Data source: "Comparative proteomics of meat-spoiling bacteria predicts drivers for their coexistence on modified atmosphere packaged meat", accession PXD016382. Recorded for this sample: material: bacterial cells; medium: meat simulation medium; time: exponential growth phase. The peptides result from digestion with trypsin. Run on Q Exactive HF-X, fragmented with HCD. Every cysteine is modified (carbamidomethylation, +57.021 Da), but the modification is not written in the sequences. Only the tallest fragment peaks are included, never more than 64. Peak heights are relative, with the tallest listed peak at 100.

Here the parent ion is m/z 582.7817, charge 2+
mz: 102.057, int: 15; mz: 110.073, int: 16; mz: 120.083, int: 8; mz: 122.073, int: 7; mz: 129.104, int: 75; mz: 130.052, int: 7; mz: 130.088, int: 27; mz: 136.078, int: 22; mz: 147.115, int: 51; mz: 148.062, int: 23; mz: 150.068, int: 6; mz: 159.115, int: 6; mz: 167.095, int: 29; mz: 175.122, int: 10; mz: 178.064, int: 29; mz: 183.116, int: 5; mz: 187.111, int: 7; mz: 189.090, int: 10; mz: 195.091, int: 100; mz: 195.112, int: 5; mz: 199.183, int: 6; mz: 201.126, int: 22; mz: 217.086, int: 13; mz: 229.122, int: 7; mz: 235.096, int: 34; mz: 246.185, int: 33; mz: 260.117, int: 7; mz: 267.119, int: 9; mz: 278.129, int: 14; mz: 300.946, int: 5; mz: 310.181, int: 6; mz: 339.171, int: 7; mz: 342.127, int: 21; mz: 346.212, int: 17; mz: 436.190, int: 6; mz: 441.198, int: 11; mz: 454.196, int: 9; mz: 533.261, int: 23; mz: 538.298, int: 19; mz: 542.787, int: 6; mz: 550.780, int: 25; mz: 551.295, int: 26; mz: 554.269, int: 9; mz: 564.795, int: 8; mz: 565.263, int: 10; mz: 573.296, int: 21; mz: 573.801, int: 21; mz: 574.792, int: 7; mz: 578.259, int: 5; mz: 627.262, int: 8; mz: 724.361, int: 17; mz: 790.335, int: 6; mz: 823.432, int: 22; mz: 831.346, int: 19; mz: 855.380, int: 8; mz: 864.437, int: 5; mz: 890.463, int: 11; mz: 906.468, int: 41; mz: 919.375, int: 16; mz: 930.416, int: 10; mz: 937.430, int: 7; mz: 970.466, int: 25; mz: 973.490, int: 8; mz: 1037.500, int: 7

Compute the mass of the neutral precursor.
1163.549 Da. Working: subtract the proton mass 1.00728 from the m/z, then multiply by 2.

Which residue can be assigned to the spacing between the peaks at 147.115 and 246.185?
gap=99.070; residue=valine (V); residue mass=99.068

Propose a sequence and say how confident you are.
1. GHM[+15.9949]VADYEVK [99%]

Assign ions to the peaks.
imm E at 102.057 | imm H at 110.073 | y1-H2O+ at 129.104 | y1-NH3+ at 130.088 | imm Y at 136.078 | y1+ at 147.115 | a2+ at 167.095 | b2+ at 195.091 | y2+ at 246.185 | b3-CH4SO+ at 278.129 | b3+ at 342.127 | b4+ at 441.198 | y4+ at 538.298 | parent-CH4SO++ at 550.780 | y9++ at 554.269 | b6+ at 627.262 | y6+ at 724.361 | b7+ at 790.335 | y7+ at 823.432 | b8-CH4SO+ at 855.380 | y8-CH4SO+ at 906.468 | b8+ at 919.375 | y8+ at 970.466

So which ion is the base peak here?
m/z 195.091: b2+, the first 2 residues (GH), charge 1+.